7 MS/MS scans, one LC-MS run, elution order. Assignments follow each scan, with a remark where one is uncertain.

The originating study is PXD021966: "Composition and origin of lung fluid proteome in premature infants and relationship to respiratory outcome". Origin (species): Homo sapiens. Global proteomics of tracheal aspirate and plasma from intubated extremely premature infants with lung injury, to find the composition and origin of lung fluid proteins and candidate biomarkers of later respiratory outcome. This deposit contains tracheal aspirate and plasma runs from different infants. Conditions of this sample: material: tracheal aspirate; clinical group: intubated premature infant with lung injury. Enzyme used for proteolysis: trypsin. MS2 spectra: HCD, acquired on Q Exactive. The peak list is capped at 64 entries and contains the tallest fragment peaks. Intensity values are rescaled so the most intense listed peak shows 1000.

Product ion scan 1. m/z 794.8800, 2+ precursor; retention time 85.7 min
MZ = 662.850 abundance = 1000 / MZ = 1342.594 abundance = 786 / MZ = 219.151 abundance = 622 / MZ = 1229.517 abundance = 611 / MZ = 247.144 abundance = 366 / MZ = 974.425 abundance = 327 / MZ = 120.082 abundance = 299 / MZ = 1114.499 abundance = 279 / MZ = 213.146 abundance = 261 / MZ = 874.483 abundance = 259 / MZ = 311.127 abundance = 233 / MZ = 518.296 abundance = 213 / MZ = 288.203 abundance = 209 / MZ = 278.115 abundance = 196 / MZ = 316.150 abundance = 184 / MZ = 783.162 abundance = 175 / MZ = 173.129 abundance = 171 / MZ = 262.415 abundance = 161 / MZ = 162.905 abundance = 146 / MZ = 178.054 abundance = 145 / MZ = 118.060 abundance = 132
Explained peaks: imm(F) 120.08, a2 219.15, b2 247.14, int(NY) 278.12, y2 288.20, y4 518.30, y9 1114.50, y10 1229.52, y11 1342.59
Match: VFLDCCNYITELR
Reliability: 90%
Close rivals: nothing close
Cleavages seen: 5 of 12
Protein match: Complement C3 (C3, P01024)
Protein positions: 723-735
Stretches of unproven order: V1-F2, C5-I9, T10-E11, L12-R13

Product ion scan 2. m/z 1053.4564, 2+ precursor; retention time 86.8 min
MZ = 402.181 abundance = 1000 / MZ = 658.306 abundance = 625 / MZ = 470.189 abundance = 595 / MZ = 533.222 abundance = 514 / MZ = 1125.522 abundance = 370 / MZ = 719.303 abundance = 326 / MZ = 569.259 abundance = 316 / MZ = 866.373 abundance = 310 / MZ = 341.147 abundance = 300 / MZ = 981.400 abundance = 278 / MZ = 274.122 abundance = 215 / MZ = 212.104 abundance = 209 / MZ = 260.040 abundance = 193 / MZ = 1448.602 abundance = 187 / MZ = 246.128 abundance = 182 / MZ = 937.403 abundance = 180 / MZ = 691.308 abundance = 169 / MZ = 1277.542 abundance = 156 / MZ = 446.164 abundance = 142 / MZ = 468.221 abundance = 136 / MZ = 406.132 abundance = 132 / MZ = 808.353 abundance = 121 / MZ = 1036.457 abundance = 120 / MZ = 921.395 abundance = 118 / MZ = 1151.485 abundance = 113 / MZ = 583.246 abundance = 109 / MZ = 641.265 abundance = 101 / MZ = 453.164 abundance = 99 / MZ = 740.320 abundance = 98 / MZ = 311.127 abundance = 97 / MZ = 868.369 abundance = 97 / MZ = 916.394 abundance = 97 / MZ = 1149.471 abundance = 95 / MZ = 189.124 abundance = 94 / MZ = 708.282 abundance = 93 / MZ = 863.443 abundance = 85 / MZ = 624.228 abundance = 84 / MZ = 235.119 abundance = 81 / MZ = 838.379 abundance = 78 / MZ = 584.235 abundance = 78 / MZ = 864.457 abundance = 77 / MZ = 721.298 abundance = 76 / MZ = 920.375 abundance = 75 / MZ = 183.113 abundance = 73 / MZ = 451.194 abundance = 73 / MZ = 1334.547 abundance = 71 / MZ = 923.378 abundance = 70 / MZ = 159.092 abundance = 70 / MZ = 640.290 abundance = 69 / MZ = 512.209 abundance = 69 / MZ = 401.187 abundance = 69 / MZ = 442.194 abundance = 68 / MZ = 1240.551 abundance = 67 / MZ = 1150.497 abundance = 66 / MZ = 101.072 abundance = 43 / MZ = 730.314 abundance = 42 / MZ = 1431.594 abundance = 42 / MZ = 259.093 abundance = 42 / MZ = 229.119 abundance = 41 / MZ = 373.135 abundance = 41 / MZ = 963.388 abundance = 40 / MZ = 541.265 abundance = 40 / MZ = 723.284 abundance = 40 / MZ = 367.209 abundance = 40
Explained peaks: imm(Q) 101.07, imm(W) 159.09, y2 189.12, int(NP) 212.10, int(EV) 229.12, a2 246.13, int(EE) 259.09, b2 274.12, int(PNE) 341.15, int(NEE) 373.14, b3 402.18, int(PAQGN) 468.22, int(PNEE) 470.19, b4 533.22, int(PNEEV) 569.26, y6-H2O 640.29, y6 658.31, a5 691.31, b5 719.30, a6 838.38, b6 866.37, b7-H2O 963.39, b7 981.40, y11 1125.52, y12 1240.55, b10 1277.54, b12-NH3 1431.59, b12 1448.60
Match: C(cam)IQMWFDPAQGNPNEEVA
Reliability: 99%
Close rivals: nothing close
Cleavages seen: 9 of 17
Protein match: Folate receptor alpha (FOLR1, P15328)
Protein positions: 209-226
Stretches of unproven order: C1-I2, P8-Q10, G11-N12, P13-E16, V17-A18

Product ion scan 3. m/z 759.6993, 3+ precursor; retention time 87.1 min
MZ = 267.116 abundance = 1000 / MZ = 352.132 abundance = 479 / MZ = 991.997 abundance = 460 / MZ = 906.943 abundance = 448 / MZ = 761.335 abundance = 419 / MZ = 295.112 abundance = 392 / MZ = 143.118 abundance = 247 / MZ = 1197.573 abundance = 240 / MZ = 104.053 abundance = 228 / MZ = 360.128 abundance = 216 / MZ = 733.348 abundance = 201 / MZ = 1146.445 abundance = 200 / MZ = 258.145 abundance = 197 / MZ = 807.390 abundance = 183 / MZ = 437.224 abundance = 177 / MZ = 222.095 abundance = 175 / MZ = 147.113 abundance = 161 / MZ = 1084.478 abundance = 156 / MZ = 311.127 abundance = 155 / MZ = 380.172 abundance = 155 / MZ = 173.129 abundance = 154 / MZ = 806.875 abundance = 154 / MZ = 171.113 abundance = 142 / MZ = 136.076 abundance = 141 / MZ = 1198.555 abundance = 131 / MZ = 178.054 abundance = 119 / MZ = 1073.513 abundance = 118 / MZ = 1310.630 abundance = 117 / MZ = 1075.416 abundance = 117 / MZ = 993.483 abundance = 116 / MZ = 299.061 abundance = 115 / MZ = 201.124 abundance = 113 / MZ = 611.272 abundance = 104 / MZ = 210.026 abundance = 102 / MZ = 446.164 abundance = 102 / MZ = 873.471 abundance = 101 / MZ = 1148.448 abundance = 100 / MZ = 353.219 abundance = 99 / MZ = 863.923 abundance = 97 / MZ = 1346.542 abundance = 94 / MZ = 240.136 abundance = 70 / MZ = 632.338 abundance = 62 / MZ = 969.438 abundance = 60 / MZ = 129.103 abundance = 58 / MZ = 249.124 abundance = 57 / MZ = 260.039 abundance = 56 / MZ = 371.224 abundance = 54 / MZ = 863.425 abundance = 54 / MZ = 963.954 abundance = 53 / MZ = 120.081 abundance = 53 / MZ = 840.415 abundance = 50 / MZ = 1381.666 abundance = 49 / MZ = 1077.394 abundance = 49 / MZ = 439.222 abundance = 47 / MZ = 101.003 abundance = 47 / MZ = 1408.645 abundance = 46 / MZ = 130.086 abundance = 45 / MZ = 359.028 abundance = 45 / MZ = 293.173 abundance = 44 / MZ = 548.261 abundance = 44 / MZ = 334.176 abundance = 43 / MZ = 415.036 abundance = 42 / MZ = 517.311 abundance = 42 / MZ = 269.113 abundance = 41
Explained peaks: imm(M) 104.05, y1-H2O 129.10, y1-NH3 130.09, imm(Y) 136.08, int(GI-CO) 143.12, y1 147.11, int(GI) 171.11, int(IS-CO) 173.13, int(IS) 201.12, y2-H2O 258.15, a2 267.12, y4-NH3 2+ 269.11, b2 295.11, int(YGI) 334.18, b3 352.13, y3 439.22, y5 611.27, y14 2+ 806.88, y7 840.42, y15 2+ 863.43, y15 2+ iso1 863.92, y16 2+ 906.94, y8 969.44, y18 2+ 992.00, y19 2+ 1073.51, y9 1084.48, y10 1197.57, y11 1310.63, y12 1381.67
Match: MYGISLCQAILDETKGDYEK
Reliability: 99%
Close rivals: nothing close
Cleavages seen: 15 of 19
Protein match: Annexin A1 (ANXA1, P04083)
Protein positions: 318-337
Stretches of unproven order: C7-Q8, T14-K15, G16-D17, Y18-E19

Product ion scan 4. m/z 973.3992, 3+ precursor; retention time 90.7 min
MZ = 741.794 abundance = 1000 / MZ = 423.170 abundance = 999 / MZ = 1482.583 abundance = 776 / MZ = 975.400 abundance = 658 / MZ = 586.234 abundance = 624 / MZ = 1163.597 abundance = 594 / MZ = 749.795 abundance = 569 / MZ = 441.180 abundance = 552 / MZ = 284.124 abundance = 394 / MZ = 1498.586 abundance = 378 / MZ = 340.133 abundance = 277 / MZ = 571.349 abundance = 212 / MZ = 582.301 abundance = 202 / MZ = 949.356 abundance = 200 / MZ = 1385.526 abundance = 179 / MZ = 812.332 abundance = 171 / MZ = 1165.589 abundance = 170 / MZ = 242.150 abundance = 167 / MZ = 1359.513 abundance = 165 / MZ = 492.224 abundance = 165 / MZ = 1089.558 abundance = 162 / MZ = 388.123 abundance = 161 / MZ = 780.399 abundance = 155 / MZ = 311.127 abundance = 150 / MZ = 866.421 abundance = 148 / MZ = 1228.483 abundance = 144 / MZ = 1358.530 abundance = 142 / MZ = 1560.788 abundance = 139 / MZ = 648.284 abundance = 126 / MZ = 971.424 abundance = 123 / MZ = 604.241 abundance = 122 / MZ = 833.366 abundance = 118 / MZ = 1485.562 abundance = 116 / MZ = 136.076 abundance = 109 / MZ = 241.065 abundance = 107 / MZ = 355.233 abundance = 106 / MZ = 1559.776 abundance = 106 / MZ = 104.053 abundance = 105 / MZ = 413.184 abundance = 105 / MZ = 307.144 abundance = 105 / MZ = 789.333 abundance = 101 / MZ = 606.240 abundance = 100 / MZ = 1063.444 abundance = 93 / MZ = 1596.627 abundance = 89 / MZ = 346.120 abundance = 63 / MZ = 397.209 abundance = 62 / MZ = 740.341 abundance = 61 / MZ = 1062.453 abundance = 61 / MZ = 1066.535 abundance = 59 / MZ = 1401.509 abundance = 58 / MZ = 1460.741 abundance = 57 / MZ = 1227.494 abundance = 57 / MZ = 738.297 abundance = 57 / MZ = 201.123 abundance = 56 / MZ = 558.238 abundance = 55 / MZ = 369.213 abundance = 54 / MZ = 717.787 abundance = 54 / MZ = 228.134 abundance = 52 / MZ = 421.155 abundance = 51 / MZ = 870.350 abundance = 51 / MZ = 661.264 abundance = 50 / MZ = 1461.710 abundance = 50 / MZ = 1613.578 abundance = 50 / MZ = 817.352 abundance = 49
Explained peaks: imm(M) 104.05, imm(Y) 136.08, int(VT) 201.12, int(LN) 228.13, b2 241.07, y2 307.14, b3 340.13, int(GQC(cam)) 346.12, a4 413.18, int(C(cam)LM(ox)) 421.16, b4-H2O 423.17, b4 441.18, y4 492.22, b5-H2O 586.23, b5 604.24, b6 661.26, y6 738.30, y12 2+ 741.79, b7 789.33, b8 949.36, y11 1385.53, y12 1482.58, y13 1596.63
Match: C(pyrocam)PVTYGQC(cam)LM(ox)LNPPNFC(cam)EMDGQC(cam)K
Reliability: 70%
Close rivals: nothing close

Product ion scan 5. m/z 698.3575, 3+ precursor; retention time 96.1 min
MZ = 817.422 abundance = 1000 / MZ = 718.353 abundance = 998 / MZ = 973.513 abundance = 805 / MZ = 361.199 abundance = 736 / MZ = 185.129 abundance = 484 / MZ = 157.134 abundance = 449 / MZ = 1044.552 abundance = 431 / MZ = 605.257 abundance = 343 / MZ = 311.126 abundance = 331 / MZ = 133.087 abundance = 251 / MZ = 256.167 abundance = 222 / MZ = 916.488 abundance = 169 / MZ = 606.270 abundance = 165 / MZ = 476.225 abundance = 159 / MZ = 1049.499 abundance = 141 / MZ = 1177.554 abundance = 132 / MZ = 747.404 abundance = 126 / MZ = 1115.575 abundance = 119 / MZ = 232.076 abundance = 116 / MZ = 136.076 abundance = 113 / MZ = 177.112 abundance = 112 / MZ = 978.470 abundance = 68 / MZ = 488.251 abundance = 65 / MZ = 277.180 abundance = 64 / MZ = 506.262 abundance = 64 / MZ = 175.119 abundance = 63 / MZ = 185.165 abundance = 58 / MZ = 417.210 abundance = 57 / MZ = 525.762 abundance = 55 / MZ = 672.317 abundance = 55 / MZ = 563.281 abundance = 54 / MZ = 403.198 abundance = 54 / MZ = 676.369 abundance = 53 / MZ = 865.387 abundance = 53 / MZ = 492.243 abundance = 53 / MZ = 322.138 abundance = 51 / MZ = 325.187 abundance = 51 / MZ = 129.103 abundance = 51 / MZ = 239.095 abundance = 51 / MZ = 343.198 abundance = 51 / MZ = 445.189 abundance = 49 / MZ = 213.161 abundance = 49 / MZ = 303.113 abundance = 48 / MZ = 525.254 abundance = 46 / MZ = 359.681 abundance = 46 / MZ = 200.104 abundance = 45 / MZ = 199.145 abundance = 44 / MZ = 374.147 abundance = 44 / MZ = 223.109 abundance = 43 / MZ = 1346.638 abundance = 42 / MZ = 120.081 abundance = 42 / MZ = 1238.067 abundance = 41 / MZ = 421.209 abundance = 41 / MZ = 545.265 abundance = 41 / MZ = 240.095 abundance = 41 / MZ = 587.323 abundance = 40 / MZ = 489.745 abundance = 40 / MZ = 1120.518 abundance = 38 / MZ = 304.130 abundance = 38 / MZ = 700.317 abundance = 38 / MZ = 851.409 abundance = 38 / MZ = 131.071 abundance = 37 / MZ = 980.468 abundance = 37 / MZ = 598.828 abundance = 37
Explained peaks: imm(Y) 136.08, a2 157.13, y1 175.12, b2 185.13, int(VI-CO) 185.17, int(VV) 199.15, int(QA) 200.10, int(VI) 213.16, int(CQ) 232.08, b3 256.17, int(ACQ) 303.11, int(ASY-H2O) 304.13, int(ASY) 322.14, b4-H2O 325.19, b4 343.20, y5 2+ 359.68, y2 361.20, int(AACQ) 374.15, int(ASYV) 421.21, y3 476.23, b5-H2O 488.25, b5 506.26, b6-H2O 587.32, b7 676.37, y5 718.35, b8 747.40, y6 817.42, y7 916.49, y8 973.51, b10 978.47, y9 1044.55, b11 1049.50, y10 1115.58, b13 1177.55, y12 1346.64
Match: ALASYVAACQAAGVVIEDWR
Reliability: 99%
Close rivals: nothing close
Cleavages seen: 15 of 19
Protein match: IgGFc-binding protein (FCGBP, Q9Y6R7)
Stretches of unproven order: A1-L2, V6-A7, C9-Q10, I16-E17

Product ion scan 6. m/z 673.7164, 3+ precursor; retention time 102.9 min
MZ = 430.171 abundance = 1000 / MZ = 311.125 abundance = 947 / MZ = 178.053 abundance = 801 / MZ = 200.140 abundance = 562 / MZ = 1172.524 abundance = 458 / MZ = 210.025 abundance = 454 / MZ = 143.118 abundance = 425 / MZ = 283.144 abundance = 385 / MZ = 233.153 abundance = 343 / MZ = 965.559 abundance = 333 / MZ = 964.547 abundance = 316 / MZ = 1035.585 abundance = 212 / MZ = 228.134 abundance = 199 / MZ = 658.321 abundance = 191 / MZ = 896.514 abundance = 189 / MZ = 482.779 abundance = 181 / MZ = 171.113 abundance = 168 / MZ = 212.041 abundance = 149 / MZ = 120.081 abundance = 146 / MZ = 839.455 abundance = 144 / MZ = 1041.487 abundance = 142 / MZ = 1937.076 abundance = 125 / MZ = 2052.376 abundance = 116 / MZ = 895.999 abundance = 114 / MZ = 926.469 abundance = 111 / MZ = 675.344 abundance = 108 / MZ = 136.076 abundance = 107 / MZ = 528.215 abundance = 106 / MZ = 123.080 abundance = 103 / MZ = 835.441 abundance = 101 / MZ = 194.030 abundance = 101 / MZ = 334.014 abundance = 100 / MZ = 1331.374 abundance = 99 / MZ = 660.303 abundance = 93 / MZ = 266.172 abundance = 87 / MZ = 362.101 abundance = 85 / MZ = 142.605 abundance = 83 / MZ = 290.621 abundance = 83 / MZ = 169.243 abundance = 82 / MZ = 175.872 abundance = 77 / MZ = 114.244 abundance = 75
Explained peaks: imm(F) 120.08, a2 200.14, b2 228.13, y9 2+ 482.78, b16-H2O 2+ 835.44, y16 2+ 839.46, y17 2+ 896.00, y9 964.55, y9 iso1 965.56, y10 1035.59
Match: NILVSEDLVAKVSDFGLAK at M+1
Reliability: 60%
Close rivals: nothing close

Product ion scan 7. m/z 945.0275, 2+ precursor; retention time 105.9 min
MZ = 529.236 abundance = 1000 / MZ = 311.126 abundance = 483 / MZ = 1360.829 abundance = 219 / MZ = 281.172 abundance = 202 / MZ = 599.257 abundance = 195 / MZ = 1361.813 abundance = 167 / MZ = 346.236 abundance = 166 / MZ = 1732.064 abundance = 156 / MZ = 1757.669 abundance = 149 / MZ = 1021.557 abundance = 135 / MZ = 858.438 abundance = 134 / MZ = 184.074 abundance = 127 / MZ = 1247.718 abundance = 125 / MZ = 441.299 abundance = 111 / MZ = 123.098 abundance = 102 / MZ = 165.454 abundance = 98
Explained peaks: y5 529.24, b9 1021.56, b11 1247.72, b12 1360.83
Match: NIITEIIHSILLPNQNG
Reliability: 60%
Close rivals: nothing close